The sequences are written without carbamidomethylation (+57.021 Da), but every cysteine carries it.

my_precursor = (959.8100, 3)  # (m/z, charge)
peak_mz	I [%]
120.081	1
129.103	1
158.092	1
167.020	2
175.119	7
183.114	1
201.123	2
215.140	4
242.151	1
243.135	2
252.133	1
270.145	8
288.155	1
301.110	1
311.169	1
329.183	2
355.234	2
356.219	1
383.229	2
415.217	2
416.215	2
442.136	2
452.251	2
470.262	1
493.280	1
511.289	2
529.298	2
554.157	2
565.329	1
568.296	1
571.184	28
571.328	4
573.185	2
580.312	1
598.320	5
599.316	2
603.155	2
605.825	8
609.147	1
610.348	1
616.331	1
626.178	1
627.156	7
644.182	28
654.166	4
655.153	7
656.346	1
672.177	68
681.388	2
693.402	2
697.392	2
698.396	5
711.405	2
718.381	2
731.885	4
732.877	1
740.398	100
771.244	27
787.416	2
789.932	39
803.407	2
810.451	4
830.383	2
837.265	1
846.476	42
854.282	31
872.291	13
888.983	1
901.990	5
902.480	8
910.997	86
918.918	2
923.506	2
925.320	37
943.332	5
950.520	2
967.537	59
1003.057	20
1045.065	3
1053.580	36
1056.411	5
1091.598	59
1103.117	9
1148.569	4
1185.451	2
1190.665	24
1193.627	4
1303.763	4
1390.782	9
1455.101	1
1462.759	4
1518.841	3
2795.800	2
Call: (pyro)-QTGNECVTAIEIVPATPAGMRPAANVAR - highly likely
Chemical formula: C121H201N37O40S2; Mass error: -6.6 ppm; Backbone bonds with an ion: 12 of 27; From protein: Muscarinic acetylcholine receptor M4 (CHRM4, P08173); Protein positions: 348-375; Taxon: Homo sapiens; Stretches of unproven order: Q1-C6, P14-A15, P17-R21, P22-A27
Assigned peaks: 740.398 -> y15 2+ | 910.997 -> y18 2+ | 967.537 -> y19 2+ | 846.476 -> y17 2+ | 789.932 -> y16 2+ | 1053.580 -> y21 2+ | 1003.057 -> y20 2+ | 1103.117 -> y22 2+ | 270.145 -> internal PAT | 605.825 -> y12 2+ | 902.480 -> y18-NH3 2+ | 175.119 -> y1 | 901.990 -> y18-H2O 2+ | 698.396 -> y7 | 1462.759 -> y15-NH3 | 1193.627 -> y12-NH3 | 731.885 -> y15-NH3 2+ | 215.140 -> internal IE-CO | 1045.065 -> y21-NH3 2+ | 243.135 -> internal IE | 201.123 -> internal VT | 415.217 -> internal TAIE | 656.346 -> y13 2+ | 252.133 -> internal PAT-H2O | 158.092 -> y1-NH3 | 356.219 -> internal IEI | 183.114 -> internal VT-H2O

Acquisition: Species: Homo sapiens. Digestion was done with trypsin. Fragment ions were generated by HCD.